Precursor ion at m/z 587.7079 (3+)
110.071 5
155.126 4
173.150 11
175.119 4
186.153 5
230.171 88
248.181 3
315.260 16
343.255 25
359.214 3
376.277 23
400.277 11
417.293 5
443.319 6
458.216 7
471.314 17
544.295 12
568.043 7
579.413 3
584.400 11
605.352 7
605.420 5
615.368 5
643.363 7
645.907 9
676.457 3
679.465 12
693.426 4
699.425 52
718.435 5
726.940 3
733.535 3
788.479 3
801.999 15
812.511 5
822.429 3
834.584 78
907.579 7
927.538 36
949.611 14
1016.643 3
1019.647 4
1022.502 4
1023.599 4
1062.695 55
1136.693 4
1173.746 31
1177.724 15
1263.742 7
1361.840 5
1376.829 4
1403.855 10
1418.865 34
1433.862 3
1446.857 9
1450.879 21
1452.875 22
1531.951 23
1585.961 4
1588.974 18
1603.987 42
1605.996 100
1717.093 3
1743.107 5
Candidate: [TMT6plex]-LGALDIDTK[TMT6plex]K[TMT6plex]
P(correct): 0.99
Precursor mass error: +0.1 ppm
Cleavages seen: 9 of 9
Marked peaks:
m/z 230.171: tag ion
m/z 834.584: y_3
m/z 1062.695: y_5
m/z 699.425: b_5
m/z 927.538: b_7
m/z 1418.865: y_9
m/z 343.255: b_1
m/z 376.277: y_1
m/z 471.314: b_3
m/z 315.260: a_1
m/z 1177.724: y_6
m/z 949.611: y_4
m/z 400.277: b_2
m/z 584.400: b_4
m/z 645.907: y_7(2+)
m/z 443.319: a_3
m/z 812.511: b_6
m/z 1361.840: y_8
m/z 693.426: b_9(2+)
m/z 733.535: y_2

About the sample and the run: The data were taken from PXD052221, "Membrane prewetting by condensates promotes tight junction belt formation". Taxon: Canis lupus familiaris. Sample details: strain: MDCK-II. Peptides were produced with trypsin as the protease. Tandem mass spectra were obtained on Orbitrap Fusion Lumos.